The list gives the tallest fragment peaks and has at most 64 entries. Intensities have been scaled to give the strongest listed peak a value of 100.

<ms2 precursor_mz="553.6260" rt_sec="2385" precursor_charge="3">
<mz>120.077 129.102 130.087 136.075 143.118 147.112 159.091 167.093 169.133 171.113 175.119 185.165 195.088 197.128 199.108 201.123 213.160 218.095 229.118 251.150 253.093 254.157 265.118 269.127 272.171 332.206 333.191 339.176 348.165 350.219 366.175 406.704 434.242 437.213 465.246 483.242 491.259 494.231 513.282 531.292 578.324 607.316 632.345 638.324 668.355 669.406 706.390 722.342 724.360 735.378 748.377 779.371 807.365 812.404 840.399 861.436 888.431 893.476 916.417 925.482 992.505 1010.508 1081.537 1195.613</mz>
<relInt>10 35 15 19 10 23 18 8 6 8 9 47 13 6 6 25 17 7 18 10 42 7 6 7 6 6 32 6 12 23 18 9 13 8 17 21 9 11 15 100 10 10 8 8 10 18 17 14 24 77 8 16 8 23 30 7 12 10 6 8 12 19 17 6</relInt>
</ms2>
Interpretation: VLHDLAGLDGHPTWK
P(correct): 99%
PTMs: none; Theoretical neutral mass: 1657.8576 Da; Error: -0.9 ppm; Cleavages seen: 12 of 14; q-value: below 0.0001; Protein's organism: Sordaria macrospora; Neutral mass: 1657.856 Da; Peptide ends: one end was not made by the enzyme
Interpreted peaks:
y4: 531.292
a2: 185.165
internal HD: 253.093
y1-H2O: 129.102
y2: 333.191
y7: 840.399
internal DL-CO: 201.123
y1: 147.112
b3: 350.219
y9: 1010.508
internal LHD: 366.175
imm(W): 159.091
internal DL: 229.118
b4: 465.246
y10: 1081.537
b2: 213.160
b7: 706.390
y1-NH3: 130.087
y4-H2O: 513.282
y3: 434.242
internal GH: 195.088
y9-H2O: 992.505
y5: 668.355
b5: 578.324
internal LH: 251.150
internal GL-CO: 143.118
internal GL: 171.113
internal HDLA: 437.213
internal GH-CO: 167.093
b3-H2O: 332.206
internal PT: 199.108

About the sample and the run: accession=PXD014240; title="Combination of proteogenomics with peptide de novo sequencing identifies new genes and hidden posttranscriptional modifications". Sample source (organism): Sordaria macrospora. Sample conditions: strain: R19027 (wild type); genotype: wild type; genome: PRJNA391581; material: mycelium; time: 7 days; medium: BMM liquid medium; method: trypsin digestion, pH 8. The protease here was trypsin.